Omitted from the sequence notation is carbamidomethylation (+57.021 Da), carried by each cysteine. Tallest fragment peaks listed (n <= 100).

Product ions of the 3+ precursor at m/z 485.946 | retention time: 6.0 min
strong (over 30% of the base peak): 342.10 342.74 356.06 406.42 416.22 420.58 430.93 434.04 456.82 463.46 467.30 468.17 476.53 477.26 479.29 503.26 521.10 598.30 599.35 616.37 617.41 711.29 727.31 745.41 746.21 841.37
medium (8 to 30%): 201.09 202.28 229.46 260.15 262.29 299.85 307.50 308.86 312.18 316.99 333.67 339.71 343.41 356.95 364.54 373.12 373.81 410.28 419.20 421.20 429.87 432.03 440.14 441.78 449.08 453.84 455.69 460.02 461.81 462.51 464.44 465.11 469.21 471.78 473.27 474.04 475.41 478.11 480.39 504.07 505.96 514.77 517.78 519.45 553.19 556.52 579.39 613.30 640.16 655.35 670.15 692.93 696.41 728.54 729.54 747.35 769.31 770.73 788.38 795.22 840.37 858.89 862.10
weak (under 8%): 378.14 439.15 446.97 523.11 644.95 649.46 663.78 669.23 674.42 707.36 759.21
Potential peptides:
#1 AEHFIIEISGVIK: 99%
PTMs: none
Calculated mass: 1454.8133 Da
Share of listed intensity explained: 35%
Bonds covered: 9 of 12
Protein match: Fructose-1,6-bisphosphatase class 3 (fbp, A0AAC9W1U4)
Taxon: Eubacterium limosum
Order taken from the database: H3-I5, G10-V11
Ion assignments:
201.09 → b2
260.15 → y2
299.85 → b5(2+) or y6-18(2+)
308.86 → y6(2+)
356.06 → b6(2+)
373.12 → y7(2+)
416.22 → y4
420.58 → b7(2+)
429.87 → y8(2+)
477.26 → b8(2+)
503.26 → y5
504.07 → y5 13C
521.10 → b9(2+)
598.30 → b5
616.37 → y6
617.41 → y6 13C
655.35 → b12(2+)
692.93 → y12(2+)
711.29 → b6
745.41 → y7
840.37 → b7

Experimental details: The sample material stems from Eubacterium limosum. The sample: strain: ATCC 8486; genome: CP019962.1; material: cells; treatment: gamma-butyrobetaine as growth substrate; dose: 50 mM; medium: defined anaerobic low salt medium. Protease used: trypsin. Run on Orbitrap Fusion. Expect fragment mass errors of up to 0.5 m/z.